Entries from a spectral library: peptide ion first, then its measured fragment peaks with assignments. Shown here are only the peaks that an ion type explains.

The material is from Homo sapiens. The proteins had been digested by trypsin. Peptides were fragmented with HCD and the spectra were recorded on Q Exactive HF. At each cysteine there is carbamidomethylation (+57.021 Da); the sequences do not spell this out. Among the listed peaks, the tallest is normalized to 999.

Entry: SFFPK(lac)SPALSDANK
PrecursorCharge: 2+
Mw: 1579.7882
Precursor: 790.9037
mz: [207.113, 235.108, 261.156, 270.180, 298.177, 316.151, 332.192, 367.196, 382.175, 385.210, 445.245, 484.240, 534.251, 600.320, 647.333, 666.378, 673.851, 815.428, 902.458, 1102.572, 1199.629]
intensity: [752, 844, 229, 164, 494, 537, 107, 102, 103, 365, 105, 86, 144, 999, 115, 107, 251, 615, 450, 215, 708]
ann: ["a2", "b2", "y2", "int(PK(lac)-CO)", "int(PK(lac))", "int(LSD)", "y3", "int(PK(lac)S-H2O)", "b3", "int(PK(lac)S)", "int(FPK(lac))", "int(PALSD)", "y5", "y11 2+", "y6", "int(PK(lac)SPAL)", "y12 2+", "y8", "y9", "y10", "y11"]
Confidence: very likely, 90%